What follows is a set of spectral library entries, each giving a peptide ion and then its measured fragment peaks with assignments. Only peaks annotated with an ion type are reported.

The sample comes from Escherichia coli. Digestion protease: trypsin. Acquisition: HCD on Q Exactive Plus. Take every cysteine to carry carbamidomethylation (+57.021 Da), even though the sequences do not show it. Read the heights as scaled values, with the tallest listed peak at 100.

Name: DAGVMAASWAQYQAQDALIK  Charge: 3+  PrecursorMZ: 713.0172
147.113 21 y1
159.076 37 a2
159.091 20 Imm-W
187.072 43 b2
200.103 13 internal AQ
203.084 4 internal MA
216.098 3 a3
244.093 100 b3
246.124 5 internal SW-CO
260.197 26 y2
274.120 14 internal SW
292.128 15 internal QY
315.132 4 internal AQD
315.165 41 a4
327.145 5 internal ASW-H2O
343.162 37 b4
345.157 5 internal ASW
373.282 10 y3
416.194 4 internal AASW
428.214 4 internal QDAL
434.749 4 y8-H2O++
444.320 16 y4
474.202 13 b5
545.240 11 b6
559.348 15 y5
580.308 4 y10-H2O++
616.277 12 b7
670.381 5 y6-NH3
685.300 9 b8-H2O
687.400 24 y6
703.312 4 b8
758.442 71 y7
868.491 5 y8-H2O
869.474 17 y8-NH3
871.372 4 b9-H2O
886.501 44 y8
889.400 4 b9
960.436 4 b10
1049.562 50 y9
1160.592 5 y10-NH3
1177.627 23 y10
1248.657 29 y11
1434.753 10 y12
P(correct): 0.99

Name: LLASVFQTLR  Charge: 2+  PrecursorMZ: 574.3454
84.045 2 Imm-Q-NH3
86.097 100 Imm-L/I
120.081 5 Imm-F
157.134 3 internal LA-CO
159.076 4 internal AS
175.119 8 y1
185.128 3 internal LA
199.180 91 a2
227.175 54 b2
254.150 3 internal LAS-H2O
272.161 1 internal LAS
288.202 3 y2
298.212 8 b3
367.233 5 b4-H2O
371.228 2 internal LASV
385.244 3 b4
389.251 6 y3
466.298 2 b5-H2O
517.308 9 y4
664.377 41 y5
763.445 14 y6
850.477 31 y7
904.482 2 y8-NH3
921.515 74 y8
1034.600 4 y9
P(correct): 0.99

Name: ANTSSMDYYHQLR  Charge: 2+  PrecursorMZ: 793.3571
169.061 12 b2-NH3
175.118 41 y1
186.087 100 b2
216.098 14 internal NT
269.123 13 b3-H2O
287.136 58 b3
288.204 42 y2
356.159 13 b4-H2O
416.263 60 y3
553.321 79 y4
606.780 18 y9++
641.774 13 y10-NH3++
700.818 14 y11++
701.313 16 y11++ isotope
716.385 67 y5
879.445 94 y6
994.473 84 y7
1125.514 82 y8
1212.551 97 y9
1299.569 78 y10
1400.622 19 y11
P(correct): 0.99